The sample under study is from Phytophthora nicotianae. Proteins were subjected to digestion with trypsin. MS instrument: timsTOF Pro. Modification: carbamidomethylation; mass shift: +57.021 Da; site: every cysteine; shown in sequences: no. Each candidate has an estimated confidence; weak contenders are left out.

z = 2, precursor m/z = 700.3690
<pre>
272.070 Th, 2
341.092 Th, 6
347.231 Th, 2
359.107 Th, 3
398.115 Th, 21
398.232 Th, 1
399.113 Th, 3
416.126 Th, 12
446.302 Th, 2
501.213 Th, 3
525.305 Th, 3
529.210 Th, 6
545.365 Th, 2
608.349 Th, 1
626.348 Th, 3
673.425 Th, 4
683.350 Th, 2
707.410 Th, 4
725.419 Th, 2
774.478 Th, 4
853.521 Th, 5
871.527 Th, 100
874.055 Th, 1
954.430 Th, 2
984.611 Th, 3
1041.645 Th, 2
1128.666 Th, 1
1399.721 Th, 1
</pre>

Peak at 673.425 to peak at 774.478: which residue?
The distance between the peaks is 101.053, which fits the residue mass of threonine (T), 101.048.

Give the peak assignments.
871.527 is y8, 398.115 is b4-H2O, 416.126 is b4, 341.092 is b3-H2O, 529.210 is b5, 853.521 is y8-H2O, 673.425 is y6, 774.478 is y7, 501.213 is a5, 359.107 is b3, 984.611 is y9, 525.305 is int. PTQVV, 272.070 is b2, 446.302 is y4, 1041.645 is y10, 954.430 is b9, 347.231 is y3, 545.365 is y5, 1128.666 is y11

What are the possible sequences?
CQ(-nh3)SGLPTQVVTVK
Confidence: highly likely

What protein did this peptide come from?
Uncharacterized protein (AM587_10004340, A0A0W8CW84), residues 2322 to 2334; it is shared, with other genes numbering 2.

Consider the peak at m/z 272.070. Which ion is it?
What appears at m/z 272.070 is b2, namely the first 2 residues (CQ), charge 1+.